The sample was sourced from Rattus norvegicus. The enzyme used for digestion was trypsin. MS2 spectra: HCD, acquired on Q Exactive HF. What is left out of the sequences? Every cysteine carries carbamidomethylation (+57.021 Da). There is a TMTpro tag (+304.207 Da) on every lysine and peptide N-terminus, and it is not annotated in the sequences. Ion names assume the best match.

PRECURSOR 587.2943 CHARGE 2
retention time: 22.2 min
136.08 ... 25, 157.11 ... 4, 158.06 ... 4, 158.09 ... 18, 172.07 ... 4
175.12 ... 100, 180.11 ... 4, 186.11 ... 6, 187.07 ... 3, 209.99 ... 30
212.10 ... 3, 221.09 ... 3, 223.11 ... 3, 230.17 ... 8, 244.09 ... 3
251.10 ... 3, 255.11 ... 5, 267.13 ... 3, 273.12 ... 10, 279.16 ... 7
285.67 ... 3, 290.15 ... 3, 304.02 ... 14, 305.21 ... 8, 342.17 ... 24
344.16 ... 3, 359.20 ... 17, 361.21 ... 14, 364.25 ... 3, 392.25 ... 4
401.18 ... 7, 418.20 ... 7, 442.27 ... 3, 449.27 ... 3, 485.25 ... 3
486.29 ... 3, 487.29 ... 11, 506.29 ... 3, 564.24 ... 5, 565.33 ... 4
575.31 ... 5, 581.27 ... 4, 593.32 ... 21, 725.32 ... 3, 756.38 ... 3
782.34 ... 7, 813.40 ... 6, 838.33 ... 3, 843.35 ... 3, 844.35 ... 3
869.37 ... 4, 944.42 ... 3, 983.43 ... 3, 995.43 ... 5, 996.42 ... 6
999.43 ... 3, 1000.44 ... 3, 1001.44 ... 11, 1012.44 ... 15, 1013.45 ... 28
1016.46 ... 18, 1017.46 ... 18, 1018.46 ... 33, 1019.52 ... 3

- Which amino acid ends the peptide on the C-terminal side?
  Arginine [R].

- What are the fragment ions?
    136.08 Imm-Y
  157.11 y1-H2O
  158.09 y1-NH3
  175.12 y1
  244.09 internal-GAD
  273.12 y2-NH3
  290.15 y2
  305.21 intact tag
  344.16 y3-NH3
  364.25 a1
  392.25 b1
  401.18 y4-NH3
  418.20 y4
  449.27 b2
  506.29 b3
  564.24 y5-NH3
  565.33 a4
  575.31 b4-H2O
  581.27 y5
  593.32 b4
  725.32 y7
  756.38 b5
  782.34 y8
  813.40 b6

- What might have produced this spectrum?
  SGGSYGADR
Certainty: 99%

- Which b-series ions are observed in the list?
  b1, b2, b3, b4, b5 and b6.

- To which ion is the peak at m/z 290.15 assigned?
  Assignment for m/z 290.15: y2, i.e. the last 2 residues (DR), charge 1+.

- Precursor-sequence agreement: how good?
  Calculated m/z: 587.2946; error: -0.5 ppm.